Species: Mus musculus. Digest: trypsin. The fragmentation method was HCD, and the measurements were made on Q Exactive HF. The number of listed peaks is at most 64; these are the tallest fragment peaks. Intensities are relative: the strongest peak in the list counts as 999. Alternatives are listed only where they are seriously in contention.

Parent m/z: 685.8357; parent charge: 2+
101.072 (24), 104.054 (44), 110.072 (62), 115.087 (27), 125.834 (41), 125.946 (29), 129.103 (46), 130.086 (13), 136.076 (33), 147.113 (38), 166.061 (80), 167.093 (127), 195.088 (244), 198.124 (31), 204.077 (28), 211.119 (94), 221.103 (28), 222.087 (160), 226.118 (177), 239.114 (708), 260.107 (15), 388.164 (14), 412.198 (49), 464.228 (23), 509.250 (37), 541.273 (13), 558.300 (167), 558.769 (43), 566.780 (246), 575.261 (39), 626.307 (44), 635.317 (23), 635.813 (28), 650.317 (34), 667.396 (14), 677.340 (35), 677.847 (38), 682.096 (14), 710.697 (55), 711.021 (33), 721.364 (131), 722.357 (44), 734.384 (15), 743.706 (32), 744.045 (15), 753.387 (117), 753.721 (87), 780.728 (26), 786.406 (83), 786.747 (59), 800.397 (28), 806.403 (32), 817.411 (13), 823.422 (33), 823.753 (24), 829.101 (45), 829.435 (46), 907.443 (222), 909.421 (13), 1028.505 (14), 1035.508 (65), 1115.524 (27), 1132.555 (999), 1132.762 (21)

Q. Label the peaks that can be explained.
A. y5 at 558.300, y6 at 721.364, y7 at 907.443, y8 at 1035.508, y9 at 1132.555, y9 2+ at 566.780, y10 2+ at 635.317, b2 at 239.114, b4 at 464.228, y5-NH3 at 541.273, y8-H2O 2+ at 509.250, y9-NH3 at 1115.524, y10-H2O 2+ at 626.307, b2-H2O at 221.103, a2 at 211.119, int(PQ-CO) at 198.124, int(PQ) at 226.118, int(PQW) at 412.198, int(PQWY) at 575.261, imm(Q) at 101.072, imm(H) at 110.072, imm(Y) at 136.076, y10 2+ isotope at 635.813

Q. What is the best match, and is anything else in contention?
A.
1) THPQWYPARQS | 0.99

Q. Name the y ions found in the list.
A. y5, y6, y7, y8, y9 and y10.

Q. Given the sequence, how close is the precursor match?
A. Taking 685.8336 as the calculated m/z, the error equals +3.0 ppm.

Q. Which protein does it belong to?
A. Very-long-chain enoyl-CoA reductase (Tecr, Q9CY27), residues 39 to 49.

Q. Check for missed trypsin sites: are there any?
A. 1, on the C-terminal side of R9.